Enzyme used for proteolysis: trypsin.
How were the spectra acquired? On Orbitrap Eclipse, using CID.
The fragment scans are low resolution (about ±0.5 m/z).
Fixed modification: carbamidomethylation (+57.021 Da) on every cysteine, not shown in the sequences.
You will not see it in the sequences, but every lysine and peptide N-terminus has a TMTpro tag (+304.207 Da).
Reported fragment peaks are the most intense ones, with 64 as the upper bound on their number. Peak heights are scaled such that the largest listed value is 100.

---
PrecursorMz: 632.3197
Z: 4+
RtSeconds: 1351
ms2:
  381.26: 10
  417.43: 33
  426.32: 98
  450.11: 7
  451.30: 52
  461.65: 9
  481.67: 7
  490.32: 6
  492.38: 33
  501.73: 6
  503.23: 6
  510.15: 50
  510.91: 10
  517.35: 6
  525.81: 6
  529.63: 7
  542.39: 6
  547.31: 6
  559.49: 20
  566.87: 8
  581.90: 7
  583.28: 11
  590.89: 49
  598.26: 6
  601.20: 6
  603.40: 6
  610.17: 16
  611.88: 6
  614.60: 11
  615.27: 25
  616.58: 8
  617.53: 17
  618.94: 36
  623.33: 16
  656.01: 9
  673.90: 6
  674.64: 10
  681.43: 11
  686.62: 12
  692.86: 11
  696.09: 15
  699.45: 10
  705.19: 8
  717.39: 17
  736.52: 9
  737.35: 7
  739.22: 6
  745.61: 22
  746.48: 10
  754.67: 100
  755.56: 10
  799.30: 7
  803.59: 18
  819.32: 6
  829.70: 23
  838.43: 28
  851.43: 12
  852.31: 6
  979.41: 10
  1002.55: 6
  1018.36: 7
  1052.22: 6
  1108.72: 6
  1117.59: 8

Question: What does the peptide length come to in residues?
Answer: It has 20 residues.

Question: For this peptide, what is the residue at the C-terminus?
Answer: Residue: lysine (K).

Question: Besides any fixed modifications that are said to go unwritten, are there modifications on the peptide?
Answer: None to report.

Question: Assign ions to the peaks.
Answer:
451.30  y_1
510.15  y_7^2+
673.90  y_11^2+
717.39  y_12^2+
979.41  b_7
590.89  b_9^2+
618.94  b_10^2+
1002.55  y_7-NH3
517.35  b_2-H2O
696.09  b_12-H2O^2+
745.61  b_13-H2O^2+
426.32  y_5^2+ or b_5^2+
754.67  b_13^2+ or y_4
838.43  y_15^2+ or b_15^2+
851.43  y_5 or b_5

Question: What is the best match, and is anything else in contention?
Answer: TEDSNAGNSGGNVPAPDSTK
Assignment confidence: secure, 99%
Could also be: -

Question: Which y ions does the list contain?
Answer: y1, y7, y11 and y12.

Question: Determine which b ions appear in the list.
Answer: b7, b9 and b10.

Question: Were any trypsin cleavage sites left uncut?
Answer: None present.